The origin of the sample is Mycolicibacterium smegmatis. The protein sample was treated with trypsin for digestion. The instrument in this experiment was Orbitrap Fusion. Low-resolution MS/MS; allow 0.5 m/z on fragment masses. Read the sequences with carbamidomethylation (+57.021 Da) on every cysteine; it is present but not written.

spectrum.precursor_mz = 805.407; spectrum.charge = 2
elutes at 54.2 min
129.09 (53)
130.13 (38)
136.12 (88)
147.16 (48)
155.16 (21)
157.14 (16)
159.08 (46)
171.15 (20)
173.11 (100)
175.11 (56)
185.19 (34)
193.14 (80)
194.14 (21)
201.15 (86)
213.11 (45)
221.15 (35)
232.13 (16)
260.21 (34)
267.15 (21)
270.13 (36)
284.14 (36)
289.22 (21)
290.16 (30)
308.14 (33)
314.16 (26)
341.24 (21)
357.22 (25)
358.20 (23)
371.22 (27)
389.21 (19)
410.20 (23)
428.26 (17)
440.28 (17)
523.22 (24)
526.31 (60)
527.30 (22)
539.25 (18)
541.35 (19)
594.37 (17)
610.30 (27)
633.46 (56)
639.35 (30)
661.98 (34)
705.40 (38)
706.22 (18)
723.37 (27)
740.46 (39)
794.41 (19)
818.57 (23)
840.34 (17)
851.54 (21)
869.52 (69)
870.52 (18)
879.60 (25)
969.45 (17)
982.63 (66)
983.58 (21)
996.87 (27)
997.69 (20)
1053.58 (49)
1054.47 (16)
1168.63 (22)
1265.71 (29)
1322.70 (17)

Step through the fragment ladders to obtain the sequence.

The precursor at m/z 805.407 with charge 2+ has a neutral mass of 1608.799 Da.

Series: y; read from: C-terminus; start: water plus a proton (19.018):
y1 147.16: +128.14 = K/Q
y2 260.21: +113.05 = L/I
y3 389.21: +129.00 = E
y4 526.31: +137.10 = H
y5 639.35: +113.04 = L/I
y6 740.46: +101.11 = T
y7 869.52: +129.06 = E
y8 982.63: +113.11 = L/I
y9 1053.58: +70.95 = A
y10 1168.63: +115.05 = D
y11 1265.71: +97.08 = P
y12 1322.70: +56.99 = G
From the last y ion to the whole peptide (MH+): 287.11 = a gap consistent with M + R, or T + W

Putting the steps together: {287.11}GPDALETLHEL(K/Q). This is not a full sequence. Mass does not tell L from I, so L stands for either.

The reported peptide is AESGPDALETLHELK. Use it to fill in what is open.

AES accounts for the 287.11 gap (calc. 287.112).
Total: 1608.800 Da calculated, 1608.799 Da from the precursor.

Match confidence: almost certain, 99%
Peak assignments: 129.09 [y1-H2O], 147.16 [y1], 173.11 [a2], 201.15 [b2], 260.21 [y2], 270.13 [b3-H2O], 371.22 [y3-H2O], 389.21 [y3], 526.31 [y4], 527.30 [y4+i], 539.25 [b6-H2O], 610.30 [b7-H2O], 633.46 [y11^2], 639.35 [y5], 661.98 [y12^2], 705.40 [y13^2], 723.37 [b8-H2O], 740.46 [y6], 851.54 [y7-H2O], 869.52 [y7], 870.52 [y7+i], 982.63 [y8], 983.58 [y8+i], 1053.58 [y9], 1054.47 [y9+i], 1168.63 [y10], 1265.71 [y11], 1322.70 [y12]